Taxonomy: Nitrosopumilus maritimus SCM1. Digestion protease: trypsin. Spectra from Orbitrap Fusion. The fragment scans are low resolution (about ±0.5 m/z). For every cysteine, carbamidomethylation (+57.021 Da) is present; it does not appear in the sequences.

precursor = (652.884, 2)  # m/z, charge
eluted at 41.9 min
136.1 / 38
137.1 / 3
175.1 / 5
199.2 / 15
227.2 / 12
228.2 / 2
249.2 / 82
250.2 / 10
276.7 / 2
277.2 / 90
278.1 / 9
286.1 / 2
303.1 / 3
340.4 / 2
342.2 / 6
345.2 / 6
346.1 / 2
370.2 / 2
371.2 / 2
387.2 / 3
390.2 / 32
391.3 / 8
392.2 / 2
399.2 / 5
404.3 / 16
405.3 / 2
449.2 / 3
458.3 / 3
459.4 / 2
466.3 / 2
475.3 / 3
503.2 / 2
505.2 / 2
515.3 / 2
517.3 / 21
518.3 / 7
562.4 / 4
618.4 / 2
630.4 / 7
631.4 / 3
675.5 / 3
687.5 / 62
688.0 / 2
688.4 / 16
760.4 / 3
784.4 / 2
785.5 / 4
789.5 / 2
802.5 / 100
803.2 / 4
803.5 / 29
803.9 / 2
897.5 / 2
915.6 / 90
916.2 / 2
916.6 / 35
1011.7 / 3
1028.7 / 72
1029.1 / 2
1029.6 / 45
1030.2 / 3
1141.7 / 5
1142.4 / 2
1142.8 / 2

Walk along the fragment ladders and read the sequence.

The precursor m/z of 652.884 at charge 2+ translates to a neutral mass of 1303.753 Da.

Reading from the C-terminal end, the y series starts at water plus a proton (19.018):
y1 175.1: +156.1 = R
y2 303.1: +128.0 = K/Q
y3 404.3: +101.2 = T
y4 517.3: +113.0 = L/I
y5 630.4: +113.1 = L/I
y6 687.5: +57.1 = G
y7 802.5: +115.0 = D
y8 915.6: +113.1 = L/I
y9 1028.7: +113.1 = L/I
y10 1141.7: +113.0 = L/I
Mass difference, last y ion to MH+: 163.1 = Y

b series (read from the N-terminus; start 1.007, a proton):
b2 277.2: +276.2 = a gap consistent with E + F, or E + M(+15.99), or L/I + Y
b3 390.2: +113.0 = L/I
b5 618.4: +228.2 = a gap consistent with D + L/I, or E + V, or M + P, or N + N
b6 675.5: +57.1 = G

The sequence assigned to this spectrum is YLLLDGIITQR, and its computed mass is 1303.750 Da. Telling L from I or K from Q takes more than these masses.

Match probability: 99%
Ion assignments: y1 at 175.1; a2 at 249.2; b2 at 277.2; y2-NH3 at 286.1; y2 at 303.1; y3-NH3 at 387.2; b3 at 390.2; b3 isotope at 391.3; y3 at 404.3; y3 isotope at 405.3; y8++ at 458.3; a4 at 475.3; y4 at 517.3; y4 isotope at 518.3; y10-H2O++ at 562.4; b5 at 618.4; y5 at 630.4; y5 isotope at 631.4; b6 at 675.5; y6 at 687.5; a7 at 760.4; y7-NH3 at 785.5; y7 at 802.5; y8-H2O at 897.5; y8 at 915.6; y9-NH3 at 1011.7; y9 at 1028.7; y10 at 1141.7